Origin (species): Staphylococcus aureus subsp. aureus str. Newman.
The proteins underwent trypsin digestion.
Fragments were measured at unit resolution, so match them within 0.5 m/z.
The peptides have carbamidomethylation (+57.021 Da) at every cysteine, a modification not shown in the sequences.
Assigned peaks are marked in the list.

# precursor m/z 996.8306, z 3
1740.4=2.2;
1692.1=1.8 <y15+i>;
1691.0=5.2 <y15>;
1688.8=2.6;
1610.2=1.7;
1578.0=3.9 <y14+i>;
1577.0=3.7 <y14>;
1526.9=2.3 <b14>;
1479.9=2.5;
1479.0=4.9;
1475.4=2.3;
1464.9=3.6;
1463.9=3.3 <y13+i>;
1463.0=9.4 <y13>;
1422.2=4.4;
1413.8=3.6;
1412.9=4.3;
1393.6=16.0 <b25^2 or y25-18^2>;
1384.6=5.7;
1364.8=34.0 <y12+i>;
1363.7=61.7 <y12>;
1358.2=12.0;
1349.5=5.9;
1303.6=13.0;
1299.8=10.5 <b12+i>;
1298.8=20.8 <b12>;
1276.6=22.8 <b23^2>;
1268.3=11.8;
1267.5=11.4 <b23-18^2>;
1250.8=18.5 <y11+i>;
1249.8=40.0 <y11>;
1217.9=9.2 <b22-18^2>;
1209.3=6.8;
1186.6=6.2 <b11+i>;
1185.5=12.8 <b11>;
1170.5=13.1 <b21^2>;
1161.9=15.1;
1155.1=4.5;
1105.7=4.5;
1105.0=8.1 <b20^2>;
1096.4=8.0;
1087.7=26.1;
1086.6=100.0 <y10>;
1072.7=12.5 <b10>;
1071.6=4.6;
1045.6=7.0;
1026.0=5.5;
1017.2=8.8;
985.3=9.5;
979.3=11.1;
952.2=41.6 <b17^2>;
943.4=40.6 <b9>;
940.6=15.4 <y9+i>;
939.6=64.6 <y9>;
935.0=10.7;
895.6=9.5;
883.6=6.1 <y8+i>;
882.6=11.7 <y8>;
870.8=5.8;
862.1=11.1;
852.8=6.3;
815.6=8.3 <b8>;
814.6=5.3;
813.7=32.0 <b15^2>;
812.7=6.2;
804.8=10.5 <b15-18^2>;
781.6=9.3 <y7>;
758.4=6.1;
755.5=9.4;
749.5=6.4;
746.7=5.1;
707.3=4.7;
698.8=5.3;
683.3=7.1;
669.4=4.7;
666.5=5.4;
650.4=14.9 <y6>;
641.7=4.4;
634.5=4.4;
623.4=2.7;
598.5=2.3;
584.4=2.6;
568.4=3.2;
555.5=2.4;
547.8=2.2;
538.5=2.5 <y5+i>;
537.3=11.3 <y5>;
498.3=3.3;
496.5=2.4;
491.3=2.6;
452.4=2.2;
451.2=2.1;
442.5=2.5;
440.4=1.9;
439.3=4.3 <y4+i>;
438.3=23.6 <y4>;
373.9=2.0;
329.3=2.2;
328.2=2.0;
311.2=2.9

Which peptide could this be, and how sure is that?
GKATEEQAQELLNNVNYFGTMLVYAGK - secure, 99%

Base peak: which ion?
The peak at m/z 1086.6 is the ion y10, which here means the last 10 residues (FGTMLVYAGK), charge 1+.

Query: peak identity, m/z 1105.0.
The annotation at m/z 1105.0 is b20^2, which stands for the first 20 residues (GKATEEQAQELLNNVNYFGT), charge 2+.

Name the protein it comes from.
Phosphate acetyltransferase (pta, P65862), residues 91 to 117.